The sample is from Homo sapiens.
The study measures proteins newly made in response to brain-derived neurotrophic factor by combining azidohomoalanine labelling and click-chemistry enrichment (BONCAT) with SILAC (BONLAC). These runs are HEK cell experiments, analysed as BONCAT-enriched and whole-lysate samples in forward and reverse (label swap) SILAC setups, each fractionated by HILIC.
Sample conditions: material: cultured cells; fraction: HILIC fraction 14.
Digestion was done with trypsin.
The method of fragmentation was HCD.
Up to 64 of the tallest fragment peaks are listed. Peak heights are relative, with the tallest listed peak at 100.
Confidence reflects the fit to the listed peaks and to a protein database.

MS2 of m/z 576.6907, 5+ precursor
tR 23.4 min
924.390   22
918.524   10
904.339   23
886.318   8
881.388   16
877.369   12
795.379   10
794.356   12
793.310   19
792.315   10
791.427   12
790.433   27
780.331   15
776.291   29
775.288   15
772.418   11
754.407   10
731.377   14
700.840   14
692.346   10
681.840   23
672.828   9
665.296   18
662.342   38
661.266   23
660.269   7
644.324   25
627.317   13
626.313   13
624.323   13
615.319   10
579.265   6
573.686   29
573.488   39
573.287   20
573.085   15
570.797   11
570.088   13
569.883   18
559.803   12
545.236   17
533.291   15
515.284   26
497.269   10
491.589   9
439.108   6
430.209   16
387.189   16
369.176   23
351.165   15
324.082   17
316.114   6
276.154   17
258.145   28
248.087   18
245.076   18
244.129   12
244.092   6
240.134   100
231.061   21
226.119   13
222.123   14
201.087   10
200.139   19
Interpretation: EKEKKEEEKMEVDEAEKKEEKEK
Confidence: high, 99%
Elemental formula: C120H203N31O48S; Monoisotopic mass: 2878.4117 Da; Mass error: +1.9 ppm; Share of listed intensity explained: 54%; Bond coverage: 13 of 22; Protein match: 26S proteasome non-ATPase regulatory subunit 1 (PSMD1, Q99460); Protein positions: 845-867; Taxon: Homo sapiens; Residues whose order the peaks leave open: E1-K2, K5-E6, E7-E11, A15-E16, E20-K21, E22-K23
Annotated peaks: 240.134 (b2-H2O); 573.488 (p-NH3^5 13C); 662.342 (y5); 573.686 (p-NH3^5 13C2); 258.145 (b2); 790.433 (y6); 515.284 (b4); 644.324 (y5-H2O); 369.176 (b3-H2O); 681.840 (y11++); 573.287 (p-NH3^5); 245.076 (int DE); 276.154 (y2); 387.189 (b3); 533.291 (y4); 573.085 (p-H2O^5); 731.377 (y12++); 700.840 (b11-H2O++); 624.323 (y10++); 559.803 (y9++); 570.797 (b9-H2O++); 772.418 (b6); 754.407 (b6-H2O); 497.269 (b4-H2O); 201.087 (int EA); 615.319 (y10-H2O++); 918.524 (y7); 672.828 (y11-H2O++); 316.114 (int DEA)